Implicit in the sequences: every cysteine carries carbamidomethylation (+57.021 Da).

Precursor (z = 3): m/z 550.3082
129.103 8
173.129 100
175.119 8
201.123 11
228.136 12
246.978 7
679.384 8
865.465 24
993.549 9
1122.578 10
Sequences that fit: {"SIAGVVEKWDLYIR": 0.90}
PTMs: none; Chemical formula: C77H121N19O21; Explained intensity: 93%; Backbone bonds with an ion: 6 of 13; Measured neutral mass: 1647.903 Da; Order not fixed by the main ion series: S1-I2, A3-V6, D10-I13
Peak annotations:
173.129: a2
175.119: y1
201.123: b2
228.136: int. AGV
679.384: y5
865.465: y6
993.549: y7
1122.578: y8

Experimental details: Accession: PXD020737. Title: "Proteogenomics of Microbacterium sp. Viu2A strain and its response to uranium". Organism(s): Microbacterium sp. Conditions of this sample: strain: Viu2A. Cleavage enzyme: trypsin. The spectra were recorded on Q Exactive HF.